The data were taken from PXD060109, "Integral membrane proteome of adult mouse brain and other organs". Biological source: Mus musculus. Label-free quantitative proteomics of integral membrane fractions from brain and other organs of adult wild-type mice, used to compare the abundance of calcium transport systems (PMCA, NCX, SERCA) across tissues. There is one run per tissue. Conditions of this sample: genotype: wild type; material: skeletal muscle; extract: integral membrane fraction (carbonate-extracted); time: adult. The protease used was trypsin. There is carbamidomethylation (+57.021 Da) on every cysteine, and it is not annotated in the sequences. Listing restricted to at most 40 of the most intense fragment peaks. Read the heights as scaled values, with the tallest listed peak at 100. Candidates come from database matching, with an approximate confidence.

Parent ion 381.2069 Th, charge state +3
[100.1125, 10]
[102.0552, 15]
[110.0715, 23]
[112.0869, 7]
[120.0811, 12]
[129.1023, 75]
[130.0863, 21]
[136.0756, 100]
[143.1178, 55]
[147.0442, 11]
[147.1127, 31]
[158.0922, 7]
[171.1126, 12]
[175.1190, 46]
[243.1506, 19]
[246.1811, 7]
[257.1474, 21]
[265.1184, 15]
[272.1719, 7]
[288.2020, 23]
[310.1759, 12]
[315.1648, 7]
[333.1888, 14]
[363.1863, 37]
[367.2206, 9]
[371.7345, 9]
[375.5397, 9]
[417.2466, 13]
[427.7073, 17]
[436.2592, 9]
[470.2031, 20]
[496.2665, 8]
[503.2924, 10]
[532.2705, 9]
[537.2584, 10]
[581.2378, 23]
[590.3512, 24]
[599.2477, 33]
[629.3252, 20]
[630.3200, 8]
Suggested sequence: RRAEPDELR
How sure: 0.99
Other possibilities: n/a
Mods: none
Explained intensity: 28%
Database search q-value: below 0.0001
Protein: C2 domain-containing protein 2 (C2cd2, E9Q3C1)
Precursor neutral mass: 1140.599 Da
Residues whose order the peaks leave open: R1-E4
Matched peaks: y1 +R at 175.1190, y2 +L at 288.2020, y3 +E at 417.2466, y4 +D at 532.2705, y5 +P at 629.3252, y5++ at 315.1648, b4++ at 257.1474, b6++ +PD at 363.1863, b7++ +E at 427.7073, y1-NH3 at 158.0922, b3-NH3 at 367.2206, imm. E at 102.0552, imm. R-NH3 at 112.0869